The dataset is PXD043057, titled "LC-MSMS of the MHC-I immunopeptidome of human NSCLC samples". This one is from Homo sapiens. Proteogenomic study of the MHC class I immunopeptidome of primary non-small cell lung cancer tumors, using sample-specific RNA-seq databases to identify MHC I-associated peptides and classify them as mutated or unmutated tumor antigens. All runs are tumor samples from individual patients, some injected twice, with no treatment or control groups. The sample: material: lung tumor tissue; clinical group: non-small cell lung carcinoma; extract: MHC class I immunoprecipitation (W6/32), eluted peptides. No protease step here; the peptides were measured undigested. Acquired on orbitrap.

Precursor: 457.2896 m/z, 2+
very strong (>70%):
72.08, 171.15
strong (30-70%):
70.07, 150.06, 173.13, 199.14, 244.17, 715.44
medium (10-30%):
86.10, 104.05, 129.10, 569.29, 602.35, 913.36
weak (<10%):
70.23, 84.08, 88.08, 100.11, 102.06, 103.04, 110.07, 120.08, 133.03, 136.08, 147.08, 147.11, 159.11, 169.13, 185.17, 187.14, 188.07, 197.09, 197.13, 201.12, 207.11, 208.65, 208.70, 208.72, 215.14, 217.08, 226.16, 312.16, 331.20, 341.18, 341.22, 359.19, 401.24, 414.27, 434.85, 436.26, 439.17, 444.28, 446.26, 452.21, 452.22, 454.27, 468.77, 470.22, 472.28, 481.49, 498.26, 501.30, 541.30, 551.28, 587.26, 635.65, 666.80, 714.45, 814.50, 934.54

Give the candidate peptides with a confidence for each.
VVLTSGIPK
Conf.: firm, 99%

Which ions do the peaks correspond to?
| m/z | ion |
|---|---|
| 171.15 | a2 |
| 72.08 | immonium V |
| 715.44 | y7 |
| 244.17 | y2 |
| 199.14 | b2 |
| 70.07 | immonium P |
| 86.10 | immonium L/I |
| 602.35 | y6 |
| 129.10 | y1-H2O |
| 501.30 | y5 |
| 359.19 | internal LTSG |
| 197.13 | internal LT-H2O |
| 226.16 | y2-H2O |
| 84.08 | immonium K-NH3 |
| 147.11 | y1 |
| 814.50 | y8 |
| 215.14 | internal LT |
| 187.14 | internal LT-CO |
| 414.27 | y4 |

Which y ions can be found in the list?
y1, y2, y4, y5, y6, y7 and y8.